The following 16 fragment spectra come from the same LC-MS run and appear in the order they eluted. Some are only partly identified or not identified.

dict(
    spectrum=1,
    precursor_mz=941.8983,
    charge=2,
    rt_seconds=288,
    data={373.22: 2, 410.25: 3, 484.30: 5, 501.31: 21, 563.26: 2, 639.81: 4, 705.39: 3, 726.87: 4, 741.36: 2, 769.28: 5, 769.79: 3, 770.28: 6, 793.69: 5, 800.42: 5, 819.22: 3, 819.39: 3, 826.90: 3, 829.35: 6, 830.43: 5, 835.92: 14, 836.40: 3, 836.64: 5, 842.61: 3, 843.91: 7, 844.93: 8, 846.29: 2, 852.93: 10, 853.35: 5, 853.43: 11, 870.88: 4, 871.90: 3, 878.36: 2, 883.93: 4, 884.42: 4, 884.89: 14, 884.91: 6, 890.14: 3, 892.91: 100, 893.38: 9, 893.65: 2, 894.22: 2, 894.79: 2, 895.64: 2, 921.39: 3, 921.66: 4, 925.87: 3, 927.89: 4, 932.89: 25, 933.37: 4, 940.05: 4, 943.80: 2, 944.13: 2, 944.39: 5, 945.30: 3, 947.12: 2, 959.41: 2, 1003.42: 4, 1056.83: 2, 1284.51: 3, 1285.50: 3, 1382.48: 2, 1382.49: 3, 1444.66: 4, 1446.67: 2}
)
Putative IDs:
- DRS[Phospho]PHRSS[Phospho]PSDTRPK, moderate
- DRS[Phospho]PHRS[Phospho]SPSDTRPK, very weak
- DRS[Phospho]PHRSSPS[Phospho]DTRPK, very weak
The fragments leave the site open.
Observed mass: 1881.782 Da
Fragment assignments (best match): 501.31 = y4; 800.42 = y7; 829.35 = b6; 892.91 = prec-98^2; 932.89 = prec-18^2; 933.37 = prec-17^2; 1284.51 = b11-98; 1382.49 = b11; 1444.66 = y12

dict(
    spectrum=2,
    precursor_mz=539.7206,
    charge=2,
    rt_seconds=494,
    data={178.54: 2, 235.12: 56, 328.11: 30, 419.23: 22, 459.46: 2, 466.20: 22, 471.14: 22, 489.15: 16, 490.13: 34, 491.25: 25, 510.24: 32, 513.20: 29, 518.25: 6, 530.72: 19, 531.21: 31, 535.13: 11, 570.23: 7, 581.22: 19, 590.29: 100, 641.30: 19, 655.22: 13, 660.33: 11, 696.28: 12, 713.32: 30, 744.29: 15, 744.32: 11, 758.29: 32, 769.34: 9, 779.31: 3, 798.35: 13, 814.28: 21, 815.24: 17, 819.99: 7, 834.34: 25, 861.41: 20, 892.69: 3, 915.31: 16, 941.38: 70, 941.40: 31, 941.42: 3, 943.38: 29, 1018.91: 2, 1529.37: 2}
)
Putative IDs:
- HPSS[Phospho]PC[Carbamidomethyl]SVK, moderate
- HPS[Phospho]SPC[Carbamidomethyl]SVK, very weak
The fragments leave the site open.
Observed mass: 1077.427 Da
Fragment assignments (best match): 235.12 = b2; 471.14 = b4-18; 489.15 = b4; 530.72 = prec-18^2; 531.21 = prec-17^2; 590.29 = y5; 815.24 = b7-18; 834.34 = b8-98; 941.38 = y8

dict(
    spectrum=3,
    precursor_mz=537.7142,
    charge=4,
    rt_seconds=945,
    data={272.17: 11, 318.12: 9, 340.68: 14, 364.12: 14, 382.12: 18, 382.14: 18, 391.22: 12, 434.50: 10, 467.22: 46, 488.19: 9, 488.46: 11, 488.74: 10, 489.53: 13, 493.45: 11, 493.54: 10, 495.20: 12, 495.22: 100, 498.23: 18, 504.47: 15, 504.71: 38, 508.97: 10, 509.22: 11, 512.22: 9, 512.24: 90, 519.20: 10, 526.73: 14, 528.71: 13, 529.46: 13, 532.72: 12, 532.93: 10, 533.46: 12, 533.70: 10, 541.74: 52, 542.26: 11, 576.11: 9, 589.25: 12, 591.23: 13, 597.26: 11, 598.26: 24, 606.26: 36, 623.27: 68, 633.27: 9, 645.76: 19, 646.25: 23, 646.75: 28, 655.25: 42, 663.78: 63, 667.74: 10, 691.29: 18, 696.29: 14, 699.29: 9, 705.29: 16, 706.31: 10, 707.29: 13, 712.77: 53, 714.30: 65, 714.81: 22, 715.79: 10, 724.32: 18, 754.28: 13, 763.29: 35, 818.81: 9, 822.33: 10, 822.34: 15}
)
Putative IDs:
- HEDLQTDESS[Phospho]MDDRHPR, strong
- HEDLQTDES[Phospho]SMDDRHPR, very weak
The fragments leave the site open.
Precursor error: -4.6 ppm; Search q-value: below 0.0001; Observed mass: 2146.828 Da; Residues the ladder does not order: H1-D3, E8-D12, D13-H15, P16-R17
Fragment assignments (best match): 272.17 = y2; 340.68 = y5^2; 364.12 = b3-18; 382.14 = b3; 391.22 = y3-18; 467.22 = a4; 495.22 = b4; 498.23 = y8-98^2; 533.46 = prec-17^4; 533.70 = prec-17^4 iso1; 541.74 = y9-98^2; 623.27 = b5; 646.25 = y10-18^2; 646.75 = y10-17^2; 655.25 = y10^2; 663.78 = y11-98^2; 706.31 = b6-18; 707.29 = b6-17; 712.77 = y11^2; 714.30 = y12-98^2; 724.32 = b6; 754.28 = y12-18^2; 763.29 = y12^2; 818.81 = y13-17^2; 822.33 = b7-17

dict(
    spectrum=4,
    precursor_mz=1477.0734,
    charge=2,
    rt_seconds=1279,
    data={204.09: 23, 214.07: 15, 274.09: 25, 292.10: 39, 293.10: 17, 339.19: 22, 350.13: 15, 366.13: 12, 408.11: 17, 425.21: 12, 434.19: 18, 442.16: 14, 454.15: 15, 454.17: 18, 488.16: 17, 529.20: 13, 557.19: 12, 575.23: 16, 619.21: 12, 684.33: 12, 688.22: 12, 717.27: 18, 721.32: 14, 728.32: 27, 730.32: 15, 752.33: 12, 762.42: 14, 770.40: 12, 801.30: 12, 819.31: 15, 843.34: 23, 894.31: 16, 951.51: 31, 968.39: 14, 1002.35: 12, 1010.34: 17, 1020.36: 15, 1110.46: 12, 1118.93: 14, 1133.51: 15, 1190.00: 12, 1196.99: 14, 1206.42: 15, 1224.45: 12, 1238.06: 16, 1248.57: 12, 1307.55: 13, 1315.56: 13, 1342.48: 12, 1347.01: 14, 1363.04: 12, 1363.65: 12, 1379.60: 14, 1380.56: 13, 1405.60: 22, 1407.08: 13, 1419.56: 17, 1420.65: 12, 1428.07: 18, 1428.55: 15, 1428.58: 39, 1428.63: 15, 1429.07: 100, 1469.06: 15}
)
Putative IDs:
- DQSEQETSDADQHVTSNAS[Phospho]DSESSYR, weak
- DQSEQETSDADQHVTS[Phospho]NASDSESSYR, very weak
- DQSEQETSDADQHVT[Phospho]SNASDSESSYR, very weak
The fragments leave the site open.
Observed mass: 2952.132 Da
Fragment assignments (best match): 425.21 = y3; 442.16 = b4-18; 717.27 = b6; 728.32 = y6; 801.30 = b7-17; 843.34 = y7; 1002.35 = b9-18; 1010.34 = y8; 1020.36 = b9; 1118.93 = y20^2; 1206.42 = b11; 1347.01 = y24-17^2; 1419.56 = y25^2; 1428.07 = prec-98^2; 1428.58 = prec-98^2 iso1; 1429.07 = prec-98^2 iso2

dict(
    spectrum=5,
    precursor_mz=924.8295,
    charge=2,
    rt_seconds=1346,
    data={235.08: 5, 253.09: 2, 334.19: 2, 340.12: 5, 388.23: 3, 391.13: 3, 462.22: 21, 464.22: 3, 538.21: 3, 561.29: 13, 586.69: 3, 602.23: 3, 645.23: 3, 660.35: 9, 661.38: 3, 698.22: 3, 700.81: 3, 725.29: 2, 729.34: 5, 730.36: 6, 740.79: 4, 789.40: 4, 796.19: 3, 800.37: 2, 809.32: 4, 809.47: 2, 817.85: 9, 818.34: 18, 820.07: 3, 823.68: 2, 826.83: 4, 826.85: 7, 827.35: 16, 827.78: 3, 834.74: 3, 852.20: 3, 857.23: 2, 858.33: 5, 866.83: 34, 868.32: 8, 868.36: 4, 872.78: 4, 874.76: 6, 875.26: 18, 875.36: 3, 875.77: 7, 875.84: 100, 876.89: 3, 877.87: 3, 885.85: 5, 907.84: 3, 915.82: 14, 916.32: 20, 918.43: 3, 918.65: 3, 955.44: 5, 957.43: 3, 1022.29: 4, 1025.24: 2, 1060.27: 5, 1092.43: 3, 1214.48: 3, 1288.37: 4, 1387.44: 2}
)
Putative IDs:
- DHSS[Phospho]QS[Phospho]EEEVVEGEK, strong
- DHS[Phospho]SQS[Phospho]EEEVVEGEK, very weak
The fragments leave the site open.
Precursor error: -3.0 ppm; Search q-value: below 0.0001; Observed mass: 1847.644 Da; Residues the ladder does not order: D1-H2, S4-Q5, S6-E7, E12-K15
Fragment assignments (best match): 235.08 = b2-18; 253.09 = b2; 340.12 = b3; 462.22 = y4; 561.29 = y5; 645.23 = b11-98^2; 660.35 = y6; 789.40 = y7; 818.34 = y14-98^2; 858.33 = y14-18^2; 875.84 = prec-98^2; 915.82 = prec-18^2; 916.32 = prec-17^2; 918.43 = y8; 1060.27 = b8; 1214.48 = y10; 1288.37 = b10; 1387.44 = b11

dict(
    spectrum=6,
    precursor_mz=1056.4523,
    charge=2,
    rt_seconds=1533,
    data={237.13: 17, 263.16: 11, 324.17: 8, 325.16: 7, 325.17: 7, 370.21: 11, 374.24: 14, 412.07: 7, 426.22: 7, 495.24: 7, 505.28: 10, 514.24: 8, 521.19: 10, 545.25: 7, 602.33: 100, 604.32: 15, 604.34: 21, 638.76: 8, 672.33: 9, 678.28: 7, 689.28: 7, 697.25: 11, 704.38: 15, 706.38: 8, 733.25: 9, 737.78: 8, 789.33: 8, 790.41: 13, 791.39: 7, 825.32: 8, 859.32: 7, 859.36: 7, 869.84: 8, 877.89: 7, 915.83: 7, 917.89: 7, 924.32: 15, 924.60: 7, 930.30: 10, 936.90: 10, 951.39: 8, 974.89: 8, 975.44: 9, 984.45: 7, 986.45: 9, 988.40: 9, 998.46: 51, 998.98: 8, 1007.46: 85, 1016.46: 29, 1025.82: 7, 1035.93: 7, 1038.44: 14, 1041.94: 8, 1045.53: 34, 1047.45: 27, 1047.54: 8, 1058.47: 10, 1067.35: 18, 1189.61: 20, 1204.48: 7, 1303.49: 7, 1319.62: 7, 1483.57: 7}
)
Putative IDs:
- HVSTSS[Phospho]DEGSPSASTPMINK, very weak
- HVSTS[Phospho]SDEGSPSASTPMINK, very weak
- HVST[Phospho]SSDEGSPSASTPMINK, very weak
- HVS[Phospho]TSSDEGSPSASTPMINK, very weak
The fragments leave the site open.
Observed mass: 2110.890 Da
Fragment assignments (best match): 237.13 = b2; 324.17 = b3; 374.24 = y3; 505.28 = y4; 602.33 = y5; 790.41 = y7; 825.32 = b8-98; 869.84 = b17^2; 974.89 = b19-17^2; 1007.46 = prec-98^2; 1045.53 = y10; 1047.45 = prec-18^2; 1067.35 = b10; 1189.61 = y12

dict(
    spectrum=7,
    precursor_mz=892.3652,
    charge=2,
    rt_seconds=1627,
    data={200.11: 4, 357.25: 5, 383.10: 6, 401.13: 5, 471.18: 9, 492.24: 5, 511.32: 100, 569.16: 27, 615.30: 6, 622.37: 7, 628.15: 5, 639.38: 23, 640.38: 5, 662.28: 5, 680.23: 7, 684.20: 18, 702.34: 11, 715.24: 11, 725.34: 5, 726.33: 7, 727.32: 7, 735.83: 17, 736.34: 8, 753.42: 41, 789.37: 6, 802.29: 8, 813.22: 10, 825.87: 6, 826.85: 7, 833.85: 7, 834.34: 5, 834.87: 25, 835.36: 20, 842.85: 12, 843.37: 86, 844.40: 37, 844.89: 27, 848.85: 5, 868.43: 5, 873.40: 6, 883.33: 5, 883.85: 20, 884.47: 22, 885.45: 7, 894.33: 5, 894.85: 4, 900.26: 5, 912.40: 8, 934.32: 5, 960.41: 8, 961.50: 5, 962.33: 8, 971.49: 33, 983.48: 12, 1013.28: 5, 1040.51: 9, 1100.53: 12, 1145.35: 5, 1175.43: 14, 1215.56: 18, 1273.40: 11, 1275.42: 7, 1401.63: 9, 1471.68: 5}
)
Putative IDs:
- SQS[Phospho]GEDESMNQPGPIK, moderate
- S[Phospho]QSGEDESMNQPGPIK, very weak
The fragments leave the site open.
Observed mass: 1782.716 Da
Fragment assignments (best match): 357.25 = y3; 383.10 = b3; 471.18 = b5-98; 511.32 = y5; 569.16 = b5; 639.38 = y6; 715.24 = b7-98; 735.83 = y14-98^2; 753.42 = y7; 802.29 = b8-98; 813.22 = b7; 843.37 = prec-98^2; 848.85 = y15^2; 883.85 = prec-17^2; 884.47 = y8; 900.26 = b8; 971.49 = y9; 1013.28 = b9-18; 1100.53 = y10; 1145.35 = b10; 1175.43 = b11-98; 1215.56 = y11; 1273.40 = b11; 1401.63 = y13

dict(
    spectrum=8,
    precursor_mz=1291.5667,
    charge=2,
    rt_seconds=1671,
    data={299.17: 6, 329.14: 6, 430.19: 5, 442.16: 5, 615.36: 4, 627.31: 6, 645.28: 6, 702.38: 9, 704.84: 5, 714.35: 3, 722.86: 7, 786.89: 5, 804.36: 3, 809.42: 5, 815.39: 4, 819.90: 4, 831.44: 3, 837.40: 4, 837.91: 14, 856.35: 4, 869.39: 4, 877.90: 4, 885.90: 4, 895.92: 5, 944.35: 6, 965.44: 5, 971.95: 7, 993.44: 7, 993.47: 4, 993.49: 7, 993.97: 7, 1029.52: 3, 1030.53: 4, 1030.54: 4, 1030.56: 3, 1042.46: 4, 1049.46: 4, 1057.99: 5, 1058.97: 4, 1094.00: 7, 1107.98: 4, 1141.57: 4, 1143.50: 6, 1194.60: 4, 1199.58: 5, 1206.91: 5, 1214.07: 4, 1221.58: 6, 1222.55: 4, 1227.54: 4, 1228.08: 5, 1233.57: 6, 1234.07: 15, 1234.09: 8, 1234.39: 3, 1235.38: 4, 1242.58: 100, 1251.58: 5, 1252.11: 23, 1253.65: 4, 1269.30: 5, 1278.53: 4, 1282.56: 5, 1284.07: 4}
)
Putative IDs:
- GAVAAEGAS[Phospho]DTEREEPTESQGLAAR, moderate
- GAVAAEGASDT[Phospho]EREEPTESQGLAAR, very weak
The fragments leave the site open.
Observed mass: 2581.119 Da
Fragment assignments (best match): 299.17 = b4; 329.14 = int. AAEG; 615.36 = y6; 627.31 = b8; 702.38 = y7; 786.89 = y14^2; 831.44 = y8; 837.40 = y15^2; 885.90 = y16-18^2; 993.47 = y19-98^2; 993.97 = y19-98^2 iso1; 1029.52 = y10; 1030.53 = y10 iso1; 1042.46 = y19^2; 1057.99 = y20-98^2; 1141.57 = y11-17; 1214.07 = y24-98^2; 1227.54 = y23^2; 1242.58 = prec-98^2; 1282.56 = prec-18^2

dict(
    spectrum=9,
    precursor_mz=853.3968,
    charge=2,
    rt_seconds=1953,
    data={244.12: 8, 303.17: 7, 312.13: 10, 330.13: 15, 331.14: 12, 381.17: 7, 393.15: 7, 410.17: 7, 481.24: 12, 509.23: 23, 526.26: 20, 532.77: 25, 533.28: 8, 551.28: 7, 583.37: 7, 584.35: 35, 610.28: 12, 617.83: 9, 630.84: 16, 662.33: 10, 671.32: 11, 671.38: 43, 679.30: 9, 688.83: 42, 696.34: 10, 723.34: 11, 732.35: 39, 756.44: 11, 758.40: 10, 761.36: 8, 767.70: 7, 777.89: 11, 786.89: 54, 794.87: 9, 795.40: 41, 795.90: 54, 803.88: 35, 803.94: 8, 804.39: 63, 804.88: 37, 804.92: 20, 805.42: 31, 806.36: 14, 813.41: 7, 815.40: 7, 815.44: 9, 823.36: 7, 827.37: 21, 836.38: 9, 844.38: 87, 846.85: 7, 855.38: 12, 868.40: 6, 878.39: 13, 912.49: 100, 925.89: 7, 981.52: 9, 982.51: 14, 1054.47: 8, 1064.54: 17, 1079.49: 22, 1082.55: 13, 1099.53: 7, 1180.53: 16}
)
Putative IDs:
- QNSPVTS[Phospho]PGSSPLAQR, very strong
Precursor error: -2.4 ppm; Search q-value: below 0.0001; Observed mass: 1704.779 Da; Residues the ladder does not order: Q1-N2, P4-V5, P12-A14, Q15-R16
Fragment assignments: 303.17 = y2; 312.13 = b3-18; 410.17 = b4-17; 509.23 = b5-17; 526.26 = b5; 584.35 = y5; 610.28 = b6-17; 671.38 = y6; 688.83 = y13^2; 696.34 = b7-98; 723.34 = y14-18^2; 732.35 = y14^2; 758.40 = y7; 815.44 = y8; 844.38 = prec-18^2; 912.49 = y9; 981.52 = y10-98; 1079.49 = y10; 1082.55 = y11-98; 1180.53 = y11

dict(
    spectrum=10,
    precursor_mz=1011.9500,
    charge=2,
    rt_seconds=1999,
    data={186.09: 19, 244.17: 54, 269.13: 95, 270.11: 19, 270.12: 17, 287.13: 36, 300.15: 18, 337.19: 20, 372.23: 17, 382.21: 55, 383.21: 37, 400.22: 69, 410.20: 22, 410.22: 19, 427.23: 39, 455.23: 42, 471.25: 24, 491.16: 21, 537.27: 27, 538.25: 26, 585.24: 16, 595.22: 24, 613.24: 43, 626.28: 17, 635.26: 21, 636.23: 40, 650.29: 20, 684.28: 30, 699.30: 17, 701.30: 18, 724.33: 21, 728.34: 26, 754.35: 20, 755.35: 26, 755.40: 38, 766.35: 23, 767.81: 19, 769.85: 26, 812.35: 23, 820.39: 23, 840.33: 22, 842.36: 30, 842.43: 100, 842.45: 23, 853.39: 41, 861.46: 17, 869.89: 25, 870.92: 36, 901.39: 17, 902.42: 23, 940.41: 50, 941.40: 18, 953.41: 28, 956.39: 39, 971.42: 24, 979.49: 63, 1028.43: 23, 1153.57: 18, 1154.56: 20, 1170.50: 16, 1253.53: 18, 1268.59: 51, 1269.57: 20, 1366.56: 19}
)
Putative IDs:
- NATLAWDSSHSSIQNS[Phospho]PK, very strong
Precursor error: +0.5 ppm; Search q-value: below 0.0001; Observed mass: 2021.885 Da; Residues the ladder does not order: N1-A2, S8-H10, I13-S16, P17-K18
Fragment assignments: 186.09 = b2; 244.17 = y2; 269.13 = b3-18; 270.11 = b3-17; 287.13 = b3; 382.21 = b4-18; 400.22 = b4; 427.23 = y4-98; 471.25 = b5; 626.28 = y11^2; 635.26 = y5-18; 636.23 = y5-17; 754.35 = b7-18; 755.35 = b7-17; 755.40 = y7-98; 766.35 = y6; 767.81 = y13-18^2; 812.35 = y14^2; 842.36 = b8-17; 842.43 = y8-98; 853.39 = y7; 940.41 = y8; 979.49 = y9-98; 1153.57 = y11-98; 1170.50 = b11; 1268.59 = y12-98; 1366.56 = y12

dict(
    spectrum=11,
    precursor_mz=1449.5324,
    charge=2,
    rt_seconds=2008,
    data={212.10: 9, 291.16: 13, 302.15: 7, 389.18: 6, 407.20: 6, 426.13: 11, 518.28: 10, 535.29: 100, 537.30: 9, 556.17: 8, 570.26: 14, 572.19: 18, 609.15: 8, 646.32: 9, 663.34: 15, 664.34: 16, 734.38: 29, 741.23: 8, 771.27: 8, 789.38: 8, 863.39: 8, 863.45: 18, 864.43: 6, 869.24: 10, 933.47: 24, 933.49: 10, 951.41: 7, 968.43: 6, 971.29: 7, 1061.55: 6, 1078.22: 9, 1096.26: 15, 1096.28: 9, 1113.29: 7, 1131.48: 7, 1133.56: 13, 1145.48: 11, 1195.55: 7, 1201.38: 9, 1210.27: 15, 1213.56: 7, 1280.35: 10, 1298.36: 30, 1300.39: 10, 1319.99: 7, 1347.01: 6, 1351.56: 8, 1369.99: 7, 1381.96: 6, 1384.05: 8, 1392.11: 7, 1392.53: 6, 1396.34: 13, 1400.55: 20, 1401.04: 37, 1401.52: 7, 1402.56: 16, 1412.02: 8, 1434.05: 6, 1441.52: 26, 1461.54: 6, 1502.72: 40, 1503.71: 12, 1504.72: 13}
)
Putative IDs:
- S[Phospho]GDSDQT[Phospho]DEDGEPGSEAQAQAQPFGSK, weak
- SGDS[Phospho]DQT[Phospho]DEDGEPGSEAQAQAQPFGSK, very weak
- S[Phospho]GDS[Phospho]DQTDEDGEPGSEAQAQAQPFGSK, very weak
The fragments leave the site open.
Observed mass: 2897.050 Da
Fragment assignments (best match): 291.16 = y3; 302.15 = int. PFG; 389.18 = int. PFGS; 535.29 = y5; 572.19 = b6-98; 646.32 = y6-17; 663.34 = y6; 734.38 = y7; 933.47 = y9; 1061.55 = y10; 1078.22 = b9-17; 1210.27 = b10; 1298.36 = b12-98; 1396.34 = b12; 1400.55 = prec-98^2; 1401.04 = prec-98^2 iso1; 1502.72 = y15

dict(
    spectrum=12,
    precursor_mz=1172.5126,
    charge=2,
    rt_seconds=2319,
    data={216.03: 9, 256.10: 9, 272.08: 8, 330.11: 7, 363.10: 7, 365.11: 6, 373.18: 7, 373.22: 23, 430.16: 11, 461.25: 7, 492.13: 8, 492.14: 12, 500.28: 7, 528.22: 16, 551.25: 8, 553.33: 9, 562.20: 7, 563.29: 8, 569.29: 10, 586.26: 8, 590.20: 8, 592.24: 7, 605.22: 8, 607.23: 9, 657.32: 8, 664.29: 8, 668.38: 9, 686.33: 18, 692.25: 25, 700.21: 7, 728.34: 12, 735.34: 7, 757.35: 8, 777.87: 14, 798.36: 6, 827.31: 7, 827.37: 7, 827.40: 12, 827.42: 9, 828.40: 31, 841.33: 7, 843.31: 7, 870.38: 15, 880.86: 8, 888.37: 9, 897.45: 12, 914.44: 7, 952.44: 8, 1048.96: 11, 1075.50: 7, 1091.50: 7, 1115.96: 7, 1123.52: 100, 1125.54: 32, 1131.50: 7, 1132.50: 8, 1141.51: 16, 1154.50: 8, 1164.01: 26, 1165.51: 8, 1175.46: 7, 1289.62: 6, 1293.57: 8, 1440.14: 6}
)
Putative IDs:
- HGSM[Oxidation]VSLVSGASGYS[Phospho]ATSTSSFK, weak
- HGSM[Oxidation]VSLVSGAS[Phospho]GYSATSTSSFK, very weak
- HGSM[Oxidation]VSLVSGASGY[Phospho]SATSTSSFK, very weak
The fragments leave the site open.
Observed mass: 2343.011 Da
Fragment assignments (best match): 528.22 = b5; 569.29 = y5; 728.34 = b7; 827.40 = b8; 828.40 = y8; 888.37 = b18^2; 914.44 = b9; 1123.52 = prec-98^2; 1164.01 = prec-17^2

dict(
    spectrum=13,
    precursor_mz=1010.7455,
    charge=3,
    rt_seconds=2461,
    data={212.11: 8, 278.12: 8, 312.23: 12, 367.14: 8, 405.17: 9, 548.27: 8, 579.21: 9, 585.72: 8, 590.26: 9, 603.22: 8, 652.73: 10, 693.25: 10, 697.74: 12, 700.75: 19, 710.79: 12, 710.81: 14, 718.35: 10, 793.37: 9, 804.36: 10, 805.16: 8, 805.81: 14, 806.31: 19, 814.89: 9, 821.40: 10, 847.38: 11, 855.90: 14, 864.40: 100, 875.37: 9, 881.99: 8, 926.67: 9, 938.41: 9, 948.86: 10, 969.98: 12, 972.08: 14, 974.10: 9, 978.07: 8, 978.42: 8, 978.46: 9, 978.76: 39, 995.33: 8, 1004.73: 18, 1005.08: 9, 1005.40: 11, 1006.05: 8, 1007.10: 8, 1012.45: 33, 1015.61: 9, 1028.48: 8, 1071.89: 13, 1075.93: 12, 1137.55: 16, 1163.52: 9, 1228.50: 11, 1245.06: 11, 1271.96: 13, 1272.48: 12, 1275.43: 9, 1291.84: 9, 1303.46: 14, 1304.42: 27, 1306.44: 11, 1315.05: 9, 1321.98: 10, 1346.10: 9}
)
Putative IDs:
- EREC[Carbamidomethyl]S[Phospho]PSS[Phospho]PLPPLPEDEEGSEVTNSK, weak
- EREC[Carbamidomethyl]S[Phospho]PS[Phospho]SPLPPLPEDEEGSEVTNSK, very weak
- EREC[Carbamidomethyl]SPS[Phospho]S[Phospho]PLPPLPEDEEGSEVTNSK, very weak
The fragments leave the site open.
Observed mass: 3029.215 Da
Fragment assignments (best match): 603.22 = b10-98^2; 700.75 = b11^2; 710.81 = y13^2; 805.81 = b13^2; 806.31 = b13^2 iso1; 821.40 = y8; 864.40 = y16^2; 978.07 = prec-98^3; 995.33 = b8-98; 1004.73 = prec-18^3; 1005.08 = prec-17^3; 1228.50 = y22^2; 1303.46 = b10

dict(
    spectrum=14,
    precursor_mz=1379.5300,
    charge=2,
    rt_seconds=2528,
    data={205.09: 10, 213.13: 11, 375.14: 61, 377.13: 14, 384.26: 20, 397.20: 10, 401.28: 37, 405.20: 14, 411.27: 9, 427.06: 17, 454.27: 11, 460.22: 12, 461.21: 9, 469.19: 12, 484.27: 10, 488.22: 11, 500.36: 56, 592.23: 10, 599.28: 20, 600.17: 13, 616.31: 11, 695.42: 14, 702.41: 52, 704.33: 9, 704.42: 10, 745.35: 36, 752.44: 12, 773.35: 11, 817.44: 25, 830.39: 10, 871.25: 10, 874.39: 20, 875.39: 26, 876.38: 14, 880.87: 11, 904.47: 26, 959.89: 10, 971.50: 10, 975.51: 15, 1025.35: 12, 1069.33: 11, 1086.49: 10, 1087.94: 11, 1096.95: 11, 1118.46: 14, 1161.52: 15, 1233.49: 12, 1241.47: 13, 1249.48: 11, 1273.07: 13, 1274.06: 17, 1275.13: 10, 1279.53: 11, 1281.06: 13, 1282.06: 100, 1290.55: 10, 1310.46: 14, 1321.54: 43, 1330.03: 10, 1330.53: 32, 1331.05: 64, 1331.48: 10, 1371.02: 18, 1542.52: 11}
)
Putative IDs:
- MENLKEEEDDDS[Phospho]S[Phospho]TASDSDVLIR, weak
- MENLKEEEDDDS[Phospho]ST[Phospho]ASDSDVLIR, very weak
- MENLKEEEDDDSS[Phospho]T[Phospho]ASDSDVLIR, very weak
The fragments leave the site open.
Observed mass: 2757.045 Da
Fragment assignments (best match): 375.14 = b3; 384.26 = y3-17; 401.28 = y3; 460.22 = a4; 488.22 = b4; 500.36 = y4; 599.28 = b5-17; 616.31 = b5; 702.41 = y6; 745.35 = b6; 817.44 = y7; 874.39 = b7; 904.47 = y8; 975.51 = y9; 1118.46 = b9; 1233.49 = b10; 1249.48 = y21^2; 1330.53 = prec-98^2; 1331.05 = prec-98^2 iso1; 1331.48 = b11-17; 1371.02 = prec-17^2

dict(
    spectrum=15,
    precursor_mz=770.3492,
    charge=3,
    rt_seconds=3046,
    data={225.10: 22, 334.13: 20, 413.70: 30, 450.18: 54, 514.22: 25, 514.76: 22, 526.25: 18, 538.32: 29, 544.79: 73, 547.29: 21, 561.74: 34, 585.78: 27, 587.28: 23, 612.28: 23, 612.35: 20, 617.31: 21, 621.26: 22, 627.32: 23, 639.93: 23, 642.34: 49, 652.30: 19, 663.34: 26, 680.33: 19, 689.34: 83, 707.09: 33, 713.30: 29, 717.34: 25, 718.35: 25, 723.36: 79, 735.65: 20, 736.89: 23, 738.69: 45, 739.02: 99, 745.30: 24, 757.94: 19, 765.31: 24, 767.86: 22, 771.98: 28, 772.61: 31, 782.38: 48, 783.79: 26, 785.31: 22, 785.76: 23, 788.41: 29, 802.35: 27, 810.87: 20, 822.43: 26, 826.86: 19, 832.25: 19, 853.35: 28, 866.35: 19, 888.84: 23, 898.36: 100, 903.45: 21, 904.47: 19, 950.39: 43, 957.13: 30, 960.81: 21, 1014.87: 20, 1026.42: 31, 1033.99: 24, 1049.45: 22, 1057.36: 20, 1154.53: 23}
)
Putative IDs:
- FWAANVPPSEALQPSSS[Phospho]PSTR, very weak
- FWAANVPPSEALQPSS[Phospho]SPSTR, very weak
- FWAANVPPSEALQPS[Phospho]SSPSTR, very weak
The fragments leave the site open.
Observed mass: 2308.026 Da
Fragment assignments (best match): 561.74 = y10-17^2; 689.34 = b6; 802.35 = y15-17^2; 810.87 = y15^2; 898.36 = y8; 1026.42 = y9

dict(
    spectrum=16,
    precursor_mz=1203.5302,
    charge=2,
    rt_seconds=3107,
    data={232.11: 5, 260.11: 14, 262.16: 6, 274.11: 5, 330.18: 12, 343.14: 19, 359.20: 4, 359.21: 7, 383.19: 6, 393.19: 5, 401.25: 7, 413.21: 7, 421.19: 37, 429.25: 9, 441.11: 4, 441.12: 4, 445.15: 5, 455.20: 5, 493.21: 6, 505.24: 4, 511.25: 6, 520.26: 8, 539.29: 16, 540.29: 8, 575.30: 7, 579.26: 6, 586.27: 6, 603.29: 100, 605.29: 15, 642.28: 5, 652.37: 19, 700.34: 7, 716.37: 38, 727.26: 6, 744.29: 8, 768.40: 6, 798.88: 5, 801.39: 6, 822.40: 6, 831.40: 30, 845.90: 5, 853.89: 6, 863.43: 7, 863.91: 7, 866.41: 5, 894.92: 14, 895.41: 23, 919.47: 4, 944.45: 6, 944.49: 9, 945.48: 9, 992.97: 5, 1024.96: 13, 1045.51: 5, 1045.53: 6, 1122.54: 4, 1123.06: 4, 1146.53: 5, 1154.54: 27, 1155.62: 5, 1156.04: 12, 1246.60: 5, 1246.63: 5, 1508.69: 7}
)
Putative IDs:
- FIC[Carbamidomethyl]VT[Phospho]PTTC[Carbamidomethyl]SNTIDLPM[Oxidation]SPR, weak
- FIC[Carbamidomethyl]VTPT[Phospho]TC[Carbamidomethyl]SNTIDLPM[Oxidation]SPR, very weak
- FIC[Carbamidomethyl]VTPTT[Phospho]C[Carbamidomethyl]SNTIDLPM[Oxidation]SPR, very weak
The fragments leave the site open.
Observed mass: 2405.046 Da
Fragment assignments (best match): 393.19 = a3; 421.19 = b3; 441.12 = int. C[Carbamidomethyl]VT[Phospho]; 520.26 = b4; 539.29 = y5-64; 586.27 = y5-17; 603.29 = y5; 652.37 = y6-64; 700.34 = b6-98; 716.37 = y6; 801.39 = b7-98; 831.40 = y7; 894.92 = y16-98^2; 944.45 = y17-98^2; 944.49 = y8; 1045.53 = y9; 1154.54 = prec-98^2; 1246.60 = y11

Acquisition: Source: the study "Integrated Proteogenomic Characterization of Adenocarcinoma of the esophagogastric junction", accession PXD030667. Sample source (organism): Homo sapiens. enzyme=trypsin. The data come from autoflex.